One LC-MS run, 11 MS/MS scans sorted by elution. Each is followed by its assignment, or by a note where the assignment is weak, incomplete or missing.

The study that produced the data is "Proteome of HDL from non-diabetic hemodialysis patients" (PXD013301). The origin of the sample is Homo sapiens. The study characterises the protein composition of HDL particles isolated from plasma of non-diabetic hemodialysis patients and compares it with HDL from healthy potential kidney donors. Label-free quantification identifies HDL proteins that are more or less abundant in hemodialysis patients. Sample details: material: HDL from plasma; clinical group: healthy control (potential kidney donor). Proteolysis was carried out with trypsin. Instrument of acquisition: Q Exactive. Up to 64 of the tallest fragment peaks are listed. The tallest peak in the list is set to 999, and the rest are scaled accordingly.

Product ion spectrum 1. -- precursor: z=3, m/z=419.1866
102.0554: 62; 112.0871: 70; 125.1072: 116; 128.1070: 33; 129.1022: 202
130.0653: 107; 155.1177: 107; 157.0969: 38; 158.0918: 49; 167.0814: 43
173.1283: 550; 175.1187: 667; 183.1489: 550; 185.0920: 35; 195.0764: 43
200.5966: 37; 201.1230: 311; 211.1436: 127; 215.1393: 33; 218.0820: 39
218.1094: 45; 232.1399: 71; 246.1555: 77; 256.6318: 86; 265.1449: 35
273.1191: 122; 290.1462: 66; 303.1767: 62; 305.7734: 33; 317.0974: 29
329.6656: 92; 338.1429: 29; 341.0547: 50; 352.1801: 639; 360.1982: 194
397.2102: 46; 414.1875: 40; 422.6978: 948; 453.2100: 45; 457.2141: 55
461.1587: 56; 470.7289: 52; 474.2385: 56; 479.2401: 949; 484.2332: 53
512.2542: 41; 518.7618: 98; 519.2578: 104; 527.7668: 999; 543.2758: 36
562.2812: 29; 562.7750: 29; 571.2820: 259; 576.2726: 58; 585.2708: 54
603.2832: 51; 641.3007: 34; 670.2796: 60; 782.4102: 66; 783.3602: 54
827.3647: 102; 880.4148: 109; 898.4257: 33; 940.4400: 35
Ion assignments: no ion series assigned
Peptide call: unknown

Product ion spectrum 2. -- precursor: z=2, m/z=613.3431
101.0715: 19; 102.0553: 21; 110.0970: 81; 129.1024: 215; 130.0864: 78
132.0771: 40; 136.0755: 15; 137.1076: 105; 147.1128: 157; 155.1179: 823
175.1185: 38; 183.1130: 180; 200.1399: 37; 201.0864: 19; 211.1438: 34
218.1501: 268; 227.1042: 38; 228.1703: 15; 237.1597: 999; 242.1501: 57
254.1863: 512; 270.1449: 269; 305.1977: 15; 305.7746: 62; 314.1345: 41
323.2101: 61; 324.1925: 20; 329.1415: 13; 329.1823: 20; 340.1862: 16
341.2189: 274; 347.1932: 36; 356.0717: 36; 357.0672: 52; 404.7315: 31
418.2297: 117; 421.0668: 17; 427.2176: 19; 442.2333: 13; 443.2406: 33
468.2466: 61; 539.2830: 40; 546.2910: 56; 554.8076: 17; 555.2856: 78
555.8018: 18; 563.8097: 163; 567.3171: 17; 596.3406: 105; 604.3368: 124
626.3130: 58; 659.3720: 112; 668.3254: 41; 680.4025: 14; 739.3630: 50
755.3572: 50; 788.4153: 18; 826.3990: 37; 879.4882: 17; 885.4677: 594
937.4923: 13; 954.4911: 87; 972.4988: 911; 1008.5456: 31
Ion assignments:
101.07 Q immonium
102.06 E immonium
129.10 y1-H2O
130.09 y1-NH3
147.11 y1
200.14 y2-H2O
201.09 int(AE)
218.15 y2
227.10 int(PE)
237.16 b2-NH3
242.15 int(LQ)
254.19 b2
314.13 int(SPE)
323.21 b3-H2O
324.19 b3-NH3
329.18 y3-H2O
340.19 int(PEL)
341.22 b3
347.19 y3
404.73 b7++
418.23 y4
427.22 int(SPEL)
442.23 int(KSPE)
443.24 y8++
468.25 int(PELQ)
539.28 int(PELQA)
546.29 y5
567.32 b5
604.34 prec-H2O++
659.37 y6
668.33 int(PELQAE)
680.40 b6
788.42 y7
879.49 b8
885.47 y8
954.49 y9-H2O
972.50 y9
1008.55 b9
Peptide call: (+26)-VKSPELQAEAK
Probability: 0.80

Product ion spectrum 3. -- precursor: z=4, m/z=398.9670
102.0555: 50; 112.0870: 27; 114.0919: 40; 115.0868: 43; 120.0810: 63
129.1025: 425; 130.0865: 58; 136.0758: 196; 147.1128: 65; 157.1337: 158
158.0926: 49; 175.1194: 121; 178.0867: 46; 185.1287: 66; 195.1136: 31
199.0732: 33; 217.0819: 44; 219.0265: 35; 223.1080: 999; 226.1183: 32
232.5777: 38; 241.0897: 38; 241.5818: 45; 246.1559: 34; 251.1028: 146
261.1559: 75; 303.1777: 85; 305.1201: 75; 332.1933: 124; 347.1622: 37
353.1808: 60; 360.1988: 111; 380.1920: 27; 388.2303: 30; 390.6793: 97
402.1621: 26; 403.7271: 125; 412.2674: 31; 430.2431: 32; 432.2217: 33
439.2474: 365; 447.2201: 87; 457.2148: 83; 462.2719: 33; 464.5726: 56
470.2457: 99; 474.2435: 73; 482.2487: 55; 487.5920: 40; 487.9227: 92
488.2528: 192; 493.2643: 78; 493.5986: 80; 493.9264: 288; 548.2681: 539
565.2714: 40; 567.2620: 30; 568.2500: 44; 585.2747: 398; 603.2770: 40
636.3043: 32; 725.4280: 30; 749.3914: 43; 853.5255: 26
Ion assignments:
102.06 E immonium
112.09 R-NH3 immonium
157.13 a2
158.09 y1-NH3
175.12 y1
185.13 b2
246.16 y2
303.18 y3
360.20 y4
412.27 b4
457.21 y5-NH3
470.25 y13+++
474.24 y5
493.93 y14+++
585.27 y6-H2O
603.28 y6
749.39 b7
Peptide call: LAARLEALKENGGAR and an aluminium ion in place of three protons (+23.958 Da), position not fixed by the fragments
Probability: 0.90

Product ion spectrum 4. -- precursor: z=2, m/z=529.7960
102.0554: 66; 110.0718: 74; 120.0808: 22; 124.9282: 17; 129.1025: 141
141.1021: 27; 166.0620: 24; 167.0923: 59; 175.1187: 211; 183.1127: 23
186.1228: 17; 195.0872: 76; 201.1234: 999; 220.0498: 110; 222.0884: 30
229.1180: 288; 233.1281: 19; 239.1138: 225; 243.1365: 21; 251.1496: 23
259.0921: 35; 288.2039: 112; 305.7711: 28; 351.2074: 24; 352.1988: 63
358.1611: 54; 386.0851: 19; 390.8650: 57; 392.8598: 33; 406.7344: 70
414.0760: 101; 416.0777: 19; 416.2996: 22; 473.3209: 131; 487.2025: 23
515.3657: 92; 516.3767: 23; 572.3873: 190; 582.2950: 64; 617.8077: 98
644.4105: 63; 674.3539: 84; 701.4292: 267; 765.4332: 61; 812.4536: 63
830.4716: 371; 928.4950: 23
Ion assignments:
102.06 a1
175.12 y1
201.12 a2
229.12 b2
288.20 y2
358.16 b3
406.73 y6-H2O++
473.32 y3
701.43 y5
812.45 y6-H2O
830.47 y6
Peptide call: EVEDLK(cam)LR
Probability: 0.40
Close rivals: EVED(cam)LKLR (prob. 0.10)
The peaks do not settle the modification site.

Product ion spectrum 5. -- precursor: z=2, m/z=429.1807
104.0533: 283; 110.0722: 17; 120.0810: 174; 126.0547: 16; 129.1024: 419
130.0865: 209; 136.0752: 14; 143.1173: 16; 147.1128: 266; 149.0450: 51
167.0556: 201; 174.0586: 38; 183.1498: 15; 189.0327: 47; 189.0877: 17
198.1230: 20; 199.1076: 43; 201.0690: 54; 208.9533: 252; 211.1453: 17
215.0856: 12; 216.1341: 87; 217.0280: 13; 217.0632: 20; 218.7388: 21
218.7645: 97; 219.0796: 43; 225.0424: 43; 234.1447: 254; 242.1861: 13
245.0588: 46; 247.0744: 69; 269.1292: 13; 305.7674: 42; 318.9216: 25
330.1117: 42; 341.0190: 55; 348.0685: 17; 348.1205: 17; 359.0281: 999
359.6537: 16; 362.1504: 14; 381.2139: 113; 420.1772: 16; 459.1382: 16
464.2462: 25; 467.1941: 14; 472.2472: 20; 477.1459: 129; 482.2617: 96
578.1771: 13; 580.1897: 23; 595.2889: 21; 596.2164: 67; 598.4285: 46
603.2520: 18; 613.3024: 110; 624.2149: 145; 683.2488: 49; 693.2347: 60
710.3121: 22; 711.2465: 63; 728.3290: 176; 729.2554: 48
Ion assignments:
104.05 M immonium
120.08 F immonium
129.10 y1-H2O
130.09 y1-NH3
147.11 y1
216.13 y2-H2O
217.06 a2
234.14 y2
245.06 b2
330.11 int(D(-h2o)MT)
381.21 y3
420.18 prec-H2O++
459.14 b4-H2O
464.25 y4-H2O
467.19 int(MTFS)
477.15 b4
482.26 y4
595.29 y5-H2O
596.22 a5
613.30 y5
624.21 b5
683.25 a6
693.23 b6-H2O
710.31 y6
711.25 b6
Peptide call: M(ox)D(-h2o)MTFSK
Probability: 0.90

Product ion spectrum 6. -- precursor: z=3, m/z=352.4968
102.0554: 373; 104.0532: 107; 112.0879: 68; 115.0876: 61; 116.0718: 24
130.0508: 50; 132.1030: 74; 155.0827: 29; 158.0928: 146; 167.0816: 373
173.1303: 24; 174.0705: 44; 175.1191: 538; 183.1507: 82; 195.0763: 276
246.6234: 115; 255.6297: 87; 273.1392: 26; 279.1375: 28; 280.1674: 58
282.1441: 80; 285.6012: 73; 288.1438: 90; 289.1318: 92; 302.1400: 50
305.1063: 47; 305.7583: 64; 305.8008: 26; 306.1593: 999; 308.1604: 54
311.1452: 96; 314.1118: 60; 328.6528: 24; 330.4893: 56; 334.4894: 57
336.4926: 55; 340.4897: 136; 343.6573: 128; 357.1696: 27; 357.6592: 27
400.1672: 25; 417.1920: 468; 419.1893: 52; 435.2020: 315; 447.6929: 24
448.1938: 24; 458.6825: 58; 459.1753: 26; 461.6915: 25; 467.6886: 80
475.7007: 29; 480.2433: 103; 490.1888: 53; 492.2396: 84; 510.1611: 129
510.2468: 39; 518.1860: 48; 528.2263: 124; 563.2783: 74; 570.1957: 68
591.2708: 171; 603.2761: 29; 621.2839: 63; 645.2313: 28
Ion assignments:
102.06 E immonium
104.05 M immonium
112.09 R-NH3 immonium
158.09 y1-NH3
173.13 a2
175.12 y1
280.17 b3-H2O
285.60 y4-H2O++
289.13 y2-NH3
306.16 y2
314.11 y5-H2O++
417.19 y3-H2O
435.20 y3
570.20 y4-H2O
603.28 b6-H2O
621.28 b6
645.23 y5
Peptide call: LSPLGEEMR plus an aluminium ion in place of three protons (+23.958 Da), site not determined
Probability: 0.90

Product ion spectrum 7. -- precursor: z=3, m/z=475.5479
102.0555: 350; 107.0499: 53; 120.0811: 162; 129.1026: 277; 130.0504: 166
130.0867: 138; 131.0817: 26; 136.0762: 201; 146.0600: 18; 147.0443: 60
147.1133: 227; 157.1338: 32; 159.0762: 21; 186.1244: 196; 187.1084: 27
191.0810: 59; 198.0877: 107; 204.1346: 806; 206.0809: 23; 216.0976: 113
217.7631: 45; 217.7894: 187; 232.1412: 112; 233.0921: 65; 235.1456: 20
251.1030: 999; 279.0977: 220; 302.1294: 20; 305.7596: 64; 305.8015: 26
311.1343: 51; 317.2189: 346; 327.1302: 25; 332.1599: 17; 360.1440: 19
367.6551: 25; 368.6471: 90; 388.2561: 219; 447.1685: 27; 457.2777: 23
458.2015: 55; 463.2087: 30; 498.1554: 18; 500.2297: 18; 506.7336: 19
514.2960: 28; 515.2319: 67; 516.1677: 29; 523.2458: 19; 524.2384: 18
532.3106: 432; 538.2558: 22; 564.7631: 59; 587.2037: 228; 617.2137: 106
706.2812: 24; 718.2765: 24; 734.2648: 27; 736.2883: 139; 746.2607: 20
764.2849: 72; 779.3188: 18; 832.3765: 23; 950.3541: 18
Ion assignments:
120.08 F immonium
129.10 y1-H2O
130.09 y1-NH3
131.08 int(SA-CO)
136.08 Y immonium
147.11 y1
159.08 int(SA)
186.12 y2-H2O
187.11 y2-NH3
198.09 int(SQ-H2O)
204.13 y2
216.10 int(SQ)
251.10 a2
279.10 b2
317.22 y3
388.26 y4
457.28 y5-H2O
514.30 y6-H2O
515.23 y10-H2O++
516.17 int(SQFE(al))
524.24 y10++
532.31 y6
564.76 y11-H2O++
832.38 y8
950.35 b8
Peptide call: DYVSQFEGSALGK, carrying an aluminium ion in place of three protons (+23.958 Da) at an undetermined site
Probability: 0.90

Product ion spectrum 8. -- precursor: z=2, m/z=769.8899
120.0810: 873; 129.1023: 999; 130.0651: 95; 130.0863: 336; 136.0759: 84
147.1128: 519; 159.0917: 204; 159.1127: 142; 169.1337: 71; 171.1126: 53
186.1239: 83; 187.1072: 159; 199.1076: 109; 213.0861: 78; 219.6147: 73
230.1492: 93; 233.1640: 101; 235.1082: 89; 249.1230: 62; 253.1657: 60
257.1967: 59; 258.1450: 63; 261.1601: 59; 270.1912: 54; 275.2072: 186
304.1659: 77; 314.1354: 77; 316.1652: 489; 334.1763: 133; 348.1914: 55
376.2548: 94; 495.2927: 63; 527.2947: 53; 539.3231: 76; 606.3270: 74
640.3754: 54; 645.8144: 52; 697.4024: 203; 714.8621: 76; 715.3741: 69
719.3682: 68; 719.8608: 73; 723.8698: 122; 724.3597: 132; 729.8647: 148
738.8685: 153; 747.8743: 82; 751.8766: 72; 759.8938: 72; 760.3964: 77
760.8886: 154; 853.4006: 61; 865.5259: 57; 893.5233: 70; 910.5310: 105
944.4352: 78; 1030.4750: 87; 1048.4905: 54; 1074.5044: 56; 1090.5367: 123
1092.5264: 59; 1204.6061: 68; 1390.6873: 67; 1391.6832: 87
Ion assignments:
120.08 F immonium
129.10 y1-H2O
130.09 y1-NH3
136.08 Y immonium
147.11 y1
159.11 a2
187.11 b2
230.15 int(TK)
233.16 int(FL-CO)
235.11 int(SF)
257.20 y2-H2O
261.16 int(FL)
275.21 y2
316.17 b3-H2O
334.18 b3
348.19 int(SFL)
376.25 y3
539.32 y4
760.89 prec-H2O++
853.40 b8-H2O
1074.50 y9-H2O
1092.53 y9
Peptide call: VSFLSALEEYTKK with an aluminium ion in place of three protons (+23.958 Da); the site is not settled
Probability: 0.90

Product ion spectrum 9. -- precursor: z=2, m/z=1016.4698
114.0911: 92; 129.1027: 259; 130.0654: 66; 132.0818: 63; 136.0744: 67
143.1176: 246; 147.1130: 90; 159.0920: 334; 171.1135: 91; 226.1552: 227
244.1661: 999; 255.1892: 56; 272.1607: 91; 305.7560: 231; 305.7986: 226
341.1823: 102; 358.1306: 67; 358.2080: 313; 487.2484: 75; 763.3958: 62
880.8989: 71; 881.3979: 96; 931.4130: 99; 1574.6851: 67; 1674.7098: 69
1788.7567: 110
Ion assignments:
129.10 y1-H2O
136.07 Y immonium
143.12 a2
147.11 y1
159.09 W immonium
171.11 b2
226.16 y2-H2O
244.17 y2
272.16 b3
341.18 y3-NH3
358.21 y3
487.25 y4
763.40 y6
880.90 y14++
881.40 y14++ 13C
931.41 y15++
1574.69 y13
1674.71 b14
1788.76 b15
Peptide call: GITWGEETLMEYLENPK and a sodium ion in place of a proton (+21.982 Da), position not fixed by the fragments
Probability: 0.90

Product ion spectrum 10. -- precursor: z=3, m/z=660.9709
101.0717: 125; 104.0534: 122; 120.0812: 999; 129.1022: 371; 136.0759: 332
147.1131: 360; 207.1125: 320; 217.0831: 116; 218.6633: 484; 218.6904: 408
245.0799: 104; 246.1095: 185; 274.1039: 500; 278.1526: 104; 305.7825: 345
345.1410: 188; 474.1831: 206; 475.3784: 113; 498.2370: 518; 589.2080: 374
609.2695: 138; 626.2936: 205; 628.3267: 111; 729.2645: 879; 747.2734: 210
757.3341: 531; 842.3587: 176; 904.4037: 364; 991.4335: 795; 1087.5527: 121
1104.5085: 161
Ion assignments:
101.07 Q immonium
104.05 M immonium
120.08 F immonium
129.10 y1-H2O
136.08 Y immonium
147.11 y1
217.08 int(SE)
274.10 int(DAS)
278.15 y2
498.24 y4
609.27 y5-NH3
626.29 y5
757.33 y6
904.40 y7
991.43 y8
1104.51 y9
Peptide call: ASEAEDASLLSFMQGYMK at M+3
Probability: 0.90

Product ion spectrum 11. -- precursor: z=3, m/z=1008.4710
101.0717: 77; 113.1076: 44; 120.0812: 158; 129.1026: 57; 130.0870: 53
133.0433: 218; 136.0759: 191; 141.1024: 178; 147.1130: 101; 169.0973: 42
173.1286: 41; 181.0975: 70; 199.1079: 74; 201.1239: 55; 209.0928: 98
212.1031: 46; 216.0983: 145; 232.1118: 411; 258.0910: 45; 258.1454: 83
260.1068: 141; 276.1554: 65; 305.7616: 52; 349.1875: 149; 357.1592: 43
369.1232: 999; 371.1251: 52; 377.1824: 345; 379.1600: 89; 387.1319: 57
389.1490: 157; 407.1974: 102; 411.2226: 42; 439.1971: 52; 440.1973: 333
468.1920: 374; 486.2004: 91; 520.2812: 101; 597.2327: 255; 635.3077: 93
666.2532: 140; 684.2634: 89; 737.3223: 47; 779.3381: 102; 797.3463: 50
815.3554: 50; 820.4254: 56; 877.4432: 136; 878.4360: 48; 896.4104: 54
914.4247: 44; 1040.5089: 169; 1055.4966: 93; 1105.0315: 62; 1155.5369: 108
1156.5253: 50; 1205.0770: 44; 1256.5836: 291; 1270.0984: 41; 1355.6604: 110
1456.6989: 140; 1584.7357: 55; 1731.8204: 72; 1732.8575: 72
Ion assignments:
101.07 Q immonium
120.08 F immonium
129.10 y1-H2O
130.09 y1-NH3
133.04 C(cam) immonium
136.08 Y immonium
147.11 y1
173.13 int(SL-CO)
199.11 a2
201.12 int(SL)
209.09 b2-H2O
216.10 int(SQ)
232.11 int(C(cam)V-CO)
258.09 int(PC(cam))
258.15 y2-H2O
260.11 int(C(cam)V)
276.16 y2
357.16 int(PC(cam)V)
369.12 b3-H2O
377.18 int(FQT)
379.16 int(SQY)
387.13 b3
389.15 int(C(cam)VE)
407.20 y3
439.20 int(QYF)
468.19 b4-H2O
486.20 b4
520.28 y4
597.23 b5-H2O
635.31 y5
684.26 b6-H2O
797.35 b7-H2O
815.36 b7
820.43 y6
877.44 y7
896.41 b8-H2O
914.42 b8
1040.51 y8
1055.50 y17++
1105.03 y18++
1155.54 y9
1205.08 y20++
1256.58 y10
1355.66 y11
1456.70 y12
1584.74 y13
1731.82 y14
Peptide call: EPC(cam)VESLVSQYFQTVTDYGK(cam)DLMEK
Probability: 0.85